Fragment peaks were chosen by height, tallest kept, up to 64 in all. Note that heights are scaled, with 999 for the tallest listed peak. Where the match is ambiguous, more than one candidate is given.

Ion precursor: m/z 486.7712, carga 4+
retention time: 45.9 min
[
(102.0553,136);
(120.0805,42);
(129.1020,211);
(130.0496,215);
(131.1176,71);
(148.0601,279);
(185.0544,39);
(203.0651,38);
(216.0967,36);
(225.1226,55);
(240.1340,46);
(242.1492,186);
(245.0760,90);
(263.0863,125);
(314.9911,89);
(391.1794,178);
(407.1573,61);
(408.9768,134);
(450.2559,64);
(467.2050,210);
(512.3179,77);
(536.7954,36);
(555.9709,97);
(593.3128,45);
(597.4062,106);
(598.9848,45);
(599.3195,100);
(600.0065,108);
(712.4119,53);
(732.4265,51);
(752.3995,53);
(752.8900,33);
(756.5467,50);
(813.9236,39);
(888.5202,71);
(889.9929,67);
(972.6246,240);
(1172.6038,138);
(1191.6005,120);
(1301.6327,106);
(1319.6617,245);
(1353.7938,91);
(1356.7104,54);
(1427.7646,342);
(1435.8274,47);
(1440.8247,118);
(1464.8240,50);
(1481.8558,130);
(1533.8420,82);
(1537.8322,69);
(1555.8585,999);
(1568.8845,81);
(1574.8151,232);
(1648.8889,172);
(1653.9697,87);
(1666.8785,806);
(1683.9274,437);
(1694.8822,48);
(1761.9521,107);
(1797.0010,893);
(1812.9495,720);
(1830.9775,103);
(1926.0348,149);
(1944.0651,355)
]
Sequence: IQKAAIQALRKMELSDE
Estimated confidence: almost certain, 99%
Chemical formula: C83H146N24O27S
Calculated monoisotopic mass: 1943.0510 Da
Error: +2.4 ppm
Explained intensity: 40%
Bonds covered: 10 of 16
Taxon: Bos taurus
Measured neutral mass: 1943.056 Da
Order not fixed by the main ion series: A8-E13, L14-S15
Fragment assignments: 102.0553 imm E; 130.0496 y1-H2O+; 148.0601 y1+; 225.1226 b2-NH3+; 242.1492 b2+; 245.0760 y2-H2O+; 263.0863 y2+; 512.3179 b5+; 732.4265 b13-H2O++; 752.3995 y13++; 889.9929 b16-H2O++; 1191.6005 y10+; 1319.6617 y11+; 1464.8240 b13-NH3+; 1481.8558 b13+; 1574.8151 y14+; 1797.0010 b16+; 1812.9495 y16-H2O+; 1830.9775 y16+; 1944.0651 parent+

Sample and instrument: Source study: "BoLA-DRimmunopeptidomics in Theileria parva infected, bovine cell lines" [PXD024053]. Derived from Bos taurus. These are peptides measured without any protease digest.